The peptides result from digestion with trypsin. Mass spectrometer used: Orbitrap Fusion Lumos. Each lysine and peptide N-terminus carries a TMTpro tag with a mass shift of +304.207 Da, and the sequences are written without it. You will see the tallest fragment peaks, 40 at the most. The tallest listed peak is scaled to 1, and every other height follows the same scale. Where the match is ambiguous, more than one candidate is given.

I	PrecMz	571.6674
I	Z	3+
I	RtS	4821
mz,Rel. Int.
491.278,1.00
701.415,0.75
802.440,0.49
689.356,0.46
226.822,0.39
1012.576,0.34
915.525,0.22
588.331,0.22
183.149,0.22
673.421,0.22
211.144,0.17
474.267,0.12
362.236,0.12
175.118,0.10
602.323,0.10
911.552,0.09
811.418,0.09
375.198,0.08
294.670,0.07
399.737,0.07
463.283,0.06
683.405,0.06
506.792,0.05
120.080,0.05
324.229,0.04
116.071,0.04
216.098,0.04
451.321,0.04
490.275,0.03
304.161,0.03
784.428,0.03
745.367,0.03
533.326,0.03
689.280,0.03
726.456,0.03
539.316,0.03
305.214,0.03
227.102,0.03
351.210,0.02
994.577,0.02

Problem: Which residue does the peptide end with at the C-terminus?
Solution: Arginine (R).

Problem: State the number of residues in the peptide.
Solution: Its length is 13 residues.

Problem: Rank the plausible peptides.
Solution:
* GEPLPLLSQVAER (near certain, 99%)

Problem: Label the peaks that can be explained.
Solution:
- 175.12: y1
- 304.16: y2
- 375.20: y3
- 474.27: y4
- 602.32: y5
- 689.36: y6
- 802.44: y7
- 915.53: y8
- 1012.58: y9
- 506.79: y9++
- 362.24: b1
- 491.28: b2
- 588.33: b3
- 701.42: b4
- 911.55: b6
- 784.43: y7-H2O
- 683.41: b4-H2O
- 463.28: a2
- 673.42: a4
- 183.15: PL-CO internal
- 211.14: PL internal
- 216.10: SQ internal
- 227.10: EP internal
- 324.23: LPL internal
- 539.32: PLLSQ internal
- 305.21: intact tag

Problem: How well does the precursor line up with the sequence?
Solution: With a calculated m/z of 571.6671, the error comes to +0.6 ppm.

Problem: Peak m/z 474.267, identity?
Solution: The ion y4 gives the peak at m/z 474.267; it corresponds to the last 4 residues (VAER), charge 1+.

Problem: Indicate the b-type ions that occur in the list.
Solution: b1, b2, b3, b4 and b6.